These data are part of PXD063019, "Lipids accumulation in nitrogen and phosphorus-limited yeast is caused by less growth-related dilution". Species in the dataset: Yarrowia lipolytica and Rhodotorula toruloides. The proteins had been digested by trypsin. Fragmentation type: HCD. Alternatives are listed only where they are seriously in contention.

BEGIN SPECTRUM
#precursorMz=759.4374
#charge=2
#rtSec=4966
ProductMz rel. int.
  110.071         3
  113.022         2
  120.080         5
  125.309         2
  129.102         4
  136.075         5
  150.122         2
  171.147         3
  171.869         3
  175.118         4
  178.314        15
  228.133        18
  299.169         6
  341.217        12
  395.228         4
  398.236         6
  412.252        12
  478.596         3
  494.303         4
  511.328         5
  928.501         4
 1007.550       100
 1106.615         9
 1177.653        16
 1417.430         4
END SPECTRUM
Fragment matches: 136.075 -> imm. Y, 175.118 -> y1, 228.133 -> b2, 299.169 -> int NIA, 341.217 -> b3, 395.228 -> b4-NH3, 398.236 -> int NIAV, 412.252 -> b4, 1007.550 -> y9, 1106.615 -> y10, 1177.653 -> y11
Possible sequences:
1. LNIAVPAYLSTLSR [90%]
Monoisotopic mass: 1516.8613 Da
Mass error: -0.7 ppm
Explained intensity: 76%
From protein: BY PROTMAP: gi|472584877|gb|EMS22452.1| dTDP-4-dehydrorhamnose reductase [Rhodosporidium toruloides NP11] gi|647400988|emb|CDR46904.1| RHTO0S13e03136g1_1 [Rhodosporidium toruloides] (FGENESH: predicted gene_18.22, A0A0K3CSJ7)
Residues: 84-97
Species: Rhodotorula toruloides
Stretches of unproven order: L1-N2, P6-S13